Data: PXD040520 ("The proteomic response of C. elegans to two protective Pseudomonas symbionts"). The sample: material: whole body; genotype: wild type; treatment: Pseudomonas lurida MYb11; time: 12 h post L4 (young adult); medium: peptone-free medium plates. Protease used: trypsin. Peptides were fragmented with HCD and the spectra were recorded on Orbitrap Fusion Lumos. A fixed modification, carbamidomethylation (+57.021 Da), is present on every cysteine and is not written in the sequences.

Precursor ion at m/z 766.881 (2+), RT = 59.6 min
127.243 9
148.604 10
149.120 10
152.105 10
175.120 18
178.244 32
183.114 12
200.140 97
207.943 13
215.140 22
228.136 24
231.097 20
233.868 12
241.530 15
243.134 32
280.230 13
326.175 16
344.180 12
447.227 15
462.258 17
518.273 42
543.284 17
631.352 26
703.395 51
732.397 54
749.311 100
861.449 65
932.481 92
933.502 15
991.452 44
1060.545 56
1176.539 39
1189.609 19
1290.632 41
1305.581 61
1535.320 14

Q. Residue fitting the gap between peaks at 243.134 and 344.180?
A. It works out to 101.046, which fits threonine (T) (residue mass 101.048).

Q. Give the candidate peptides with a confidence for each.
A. IETEQAETLSQQR
Confidence: high, 99%

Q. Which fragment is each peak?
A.
- y1, 175.12
- y4, 518.27
- y5, 631.35
- y6, 732.40
- y7, 861.45
- y8, 932.48
- y9, 1060.55
- y11, 1290.63
- b2, 243.13
- b3, 344.18
- b3-H2O, 326.18
- a2, 215.14
- internal ET, 231.10

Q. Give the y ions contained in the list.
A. y1, y4, y5, y6, y7, y8, y9 and y11.

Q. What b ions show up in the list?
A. b2 and b3.